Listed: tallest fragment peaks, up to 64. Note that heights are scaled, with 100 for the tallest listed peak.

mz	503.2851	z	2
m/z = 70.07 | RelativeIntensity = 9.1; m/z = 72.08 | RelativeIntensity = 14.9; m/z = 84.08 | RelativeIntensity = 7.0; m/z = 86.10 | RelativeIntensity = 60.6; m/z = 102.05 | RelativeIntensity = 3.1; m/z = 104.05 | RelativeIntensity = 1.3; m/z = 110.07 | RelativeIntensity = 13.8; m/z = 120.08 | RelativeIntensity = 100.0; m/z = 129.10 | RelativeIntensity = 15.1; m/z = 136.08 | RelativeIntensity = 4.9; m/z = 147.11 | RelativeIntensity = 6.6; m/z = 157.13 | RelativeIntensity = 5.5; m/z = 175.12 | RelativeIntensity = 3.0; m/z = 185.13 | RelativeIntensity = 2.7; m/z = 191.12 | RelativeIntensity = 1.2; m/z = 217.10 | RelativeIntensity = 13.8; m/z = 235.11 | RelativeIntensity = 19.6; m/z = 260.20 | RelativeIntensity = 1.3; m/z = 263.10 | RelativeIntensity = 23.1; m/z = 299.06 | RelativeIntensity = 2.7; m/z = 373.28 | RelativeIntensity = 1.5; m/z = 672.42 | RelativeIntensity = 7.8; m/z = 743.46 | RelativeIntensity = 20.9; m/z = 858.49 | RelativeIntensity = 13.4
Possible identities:
- FDAGLELLK | almost certain
Chemical formula: C47H76N10O14
Calculated monoisotopic mass: 1004.5542 Da
Error: +1.4 ppm
Bond coverage: 6 of 8
Protein match: Dienelactone hydrolase family protein (PP_1184, Q88NM3)
Order not fixed by the main ion series: G4-E6
Interpreted peaks: imm F (120.08), imm L/I (86.10), b2 (263.10), y7 (743.46), a2 (235.11), y1-H2O (129.10), y8 (858.49), y6 (672.42), imm K-NH3 (84.08), y1 (147.11), imm E (102.05), y3 (373.28), y2 (260.20)

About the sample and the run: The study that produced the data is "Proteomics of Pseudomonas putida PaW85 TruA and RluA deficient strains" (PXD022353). Material from Pseudomonas putida KT2440 was analysed. The sample: strain: PaW85 (KT2440 isogenic); material: whole cells; genotype: wild type; medium: M9 glucose + casamino acids; time: mid-log phase. Proteins were cut into peptides with trypsin. Source instrument: LTQ Orbitrap XL.